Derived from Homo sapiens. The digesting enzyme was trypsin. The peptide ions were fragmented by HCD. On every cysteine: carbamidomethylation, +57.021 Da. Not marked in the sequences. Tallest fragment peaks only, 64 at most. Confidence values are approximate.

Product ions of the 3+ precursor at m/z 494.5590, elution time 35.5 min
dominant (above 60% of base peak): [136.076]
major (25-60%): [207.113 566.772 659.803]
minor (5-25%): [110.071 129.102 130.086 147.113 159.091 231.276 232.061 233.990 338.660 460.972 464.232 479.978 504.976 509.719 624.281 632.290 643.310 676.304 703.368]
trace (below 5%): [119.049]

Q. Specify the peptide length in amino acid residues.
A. Residues: 11.

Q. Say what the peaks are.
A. 147.113 (y1 +K); 464.232 (y3 +MW); 676.304 (y5 +PD); 338.660 (y5^2+); 566.772 (y8^2+ +YRH); 624.281 (y9^2+ +D); 659.803 (y10^2+ +A); 509.719 (b8^2+); 129.102 (y1-H2O); 130.086 (y1-NH3); 207.113 (a2); 110.071 (immonium H); 136.076 (immonium Y); 159.091 (immonium W)

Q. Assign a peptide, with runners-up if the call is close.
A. YADYRHPDMWK
Confidence in the match: almost certain
Other contenders: none in contention

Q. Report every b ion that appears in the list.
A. b8.

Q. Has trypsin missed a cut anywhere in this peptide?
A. 1 missed, following R5.

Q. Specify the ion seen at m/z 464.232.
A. m/z 464.232 is assigned as y3, that is, the last 3 residues (MWK), charge 1+.

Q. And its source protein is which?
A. Sprouty-related, EVH1 domain-containing protein 1 (SPRED1, Q7Z699), residues 258 to 268.